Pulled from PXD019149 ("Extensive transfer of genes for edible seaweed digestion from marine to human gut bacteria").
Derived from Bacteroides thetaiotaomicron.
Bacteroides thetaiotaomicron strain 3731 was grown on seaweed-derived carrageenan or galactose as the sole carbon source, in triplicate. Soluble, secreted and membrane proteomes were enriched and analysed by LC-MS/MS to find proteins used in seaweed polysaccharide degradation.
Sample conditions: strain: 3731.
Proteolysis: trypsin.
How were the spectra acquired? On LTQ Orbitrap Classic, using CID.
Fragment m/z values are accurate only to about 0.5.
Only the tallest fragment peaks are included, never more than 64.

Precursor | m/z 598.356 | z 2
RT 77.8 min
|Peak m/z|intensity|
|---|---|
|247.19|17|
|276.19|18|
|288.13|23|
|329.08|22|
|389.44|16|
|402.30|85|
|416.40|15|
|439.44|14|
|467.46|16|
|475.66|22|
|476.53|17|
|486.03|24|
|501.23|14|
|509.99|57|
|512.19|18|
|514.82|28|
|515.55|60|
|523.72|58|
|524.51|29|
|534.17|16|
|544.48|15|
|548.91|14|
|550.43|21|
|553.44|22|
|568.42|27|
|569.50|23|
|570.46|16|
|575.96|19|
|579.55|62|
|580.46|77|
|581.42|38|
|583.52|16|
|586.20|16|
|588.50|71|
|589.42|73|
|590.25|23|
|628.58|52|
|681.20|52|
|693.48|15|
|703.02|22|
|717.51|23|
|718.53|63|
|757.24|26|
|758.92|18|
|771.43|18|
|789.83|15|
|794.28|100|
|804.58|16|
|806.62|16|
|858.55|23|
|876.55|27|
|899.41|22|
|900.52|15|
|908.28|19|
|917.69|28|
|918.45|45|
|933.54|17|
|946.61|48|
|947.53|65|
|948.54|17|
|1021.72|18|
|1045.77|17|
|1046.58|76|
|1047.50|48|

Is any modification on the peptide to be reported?
Modified: yes (cyclisation to pyroglutamate on the N-terminus).

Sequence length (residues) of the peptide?
It has 10 residues.

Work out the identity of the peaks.
288.13 = y_2 | 402.30 = y_3 | 439.44 = b_4 | 515.55 = y_4 | 550.43 = b_5-18 | 568.42 = b_5 | 589.42 = precursor-18^2 | 628.58 = y_5 | 858.55 = y_7 | 1021.72 = b_9

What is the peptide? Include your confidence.
[-17.0265]-QLLTELLNLR
Certainty: near certain

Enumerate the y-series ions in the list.
y2, y3, y4, y5 and y7.

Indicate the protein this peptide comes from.
Uncharacterized protein (GAN93_04560, A0A7J5JU15), residues 40 to 49 (not unique: other genes encoding it, 2).